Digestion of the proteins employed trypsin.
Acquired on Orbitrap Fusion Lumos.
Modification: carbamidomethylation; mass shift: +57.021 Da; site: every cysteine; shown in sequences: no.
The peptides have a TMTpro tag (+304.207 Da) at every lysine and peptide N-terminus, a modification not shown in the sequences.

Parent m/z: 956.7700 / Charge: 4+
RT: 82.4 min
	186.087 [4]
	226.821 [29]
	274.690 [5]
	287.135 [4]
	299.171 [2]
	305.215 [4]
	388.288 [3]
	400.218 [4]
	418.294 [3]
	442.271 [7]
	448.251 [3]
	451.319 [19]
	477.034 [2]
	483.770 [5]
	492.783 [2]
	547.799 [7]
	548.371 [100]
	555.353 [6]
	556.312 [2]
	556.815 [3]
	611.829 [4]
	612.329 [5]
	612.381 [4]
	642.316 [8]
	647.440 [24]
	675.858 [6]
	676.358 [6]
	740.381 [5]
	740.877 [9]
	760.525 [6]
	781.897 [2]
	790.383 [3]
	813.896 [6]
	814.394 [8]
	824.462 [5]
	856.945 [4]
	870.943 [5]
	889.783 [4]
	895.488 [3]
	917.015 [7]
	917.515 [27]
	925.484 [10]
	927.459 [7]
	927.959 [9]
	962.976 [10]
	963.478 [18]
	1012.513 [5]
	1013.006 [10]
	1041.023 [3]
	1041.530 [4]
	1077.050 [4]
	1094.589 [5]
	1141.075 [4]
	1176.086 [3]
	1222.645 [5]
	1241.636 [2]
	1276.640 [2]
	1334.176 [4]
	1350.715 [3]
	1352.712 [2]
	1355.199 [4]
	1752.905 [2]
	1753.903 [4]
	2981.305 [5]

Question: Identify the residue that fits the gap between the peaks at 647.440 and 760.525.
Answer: A residue mass of 113.084, that of leucine or isoleucine (L/I), matches the observed gap of 113.085.

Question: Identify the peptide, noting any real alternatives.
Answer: HIGPDAAQQQEM(ox)LNAVGAQSLNALTGQIVPK (near certain)

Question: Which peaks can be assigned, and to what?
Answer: {"548.371": "y2", "647.440": "y3", "451.319": "y1", "963.478": "b15^2 13C", "962.976": "b15^2", "927.959": "b14^2 13C", "740.877": "b11^2 13C", "814.394": "b12^2 13C", "547.799": "b8^2", "442.271": "b1", "927.459": "b14^2", "676.358": "b10^2 13C", "675.858": "b10^2", "760.525": "y4", "813.896": "b12^2", "555.353": "b2", "740.381": "b11^2", "612.329": "b9^2 13C", "1012.513": "b16^2", "274.690": "y2^2", "483.770": "b7^2", "1222.645": "b9", "1094.589": "b8", "824.462": "b5", "287.135": "internal-AQS", "1041.530": "b17^2 13C", "305.215": "tag ion", "400.218": "internal-AQSL", "186.087": "internal-NA", "611.829": "b9^2", "612.381": "b3", "895.488": "b6", "448.251": "b6^2", "1041.023": "b17^2", "1350.715": "b10", "299.171": "internal-LNA"}

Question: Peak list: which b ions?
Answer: b1, b2, b3, b5, b6, b7, b8, b9, b10, b11, b12, b14, b15, b16 and b17.

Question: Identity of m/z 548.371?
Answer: The signal at m/z 548.371 is annotated y2: the last 2 residues (PK), charge 1+.

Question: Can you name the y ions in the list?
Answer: y1, y2, y3 and y4.

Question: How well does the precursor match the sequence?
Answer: Calc. m/z 956.7710, error -1.0 ppm.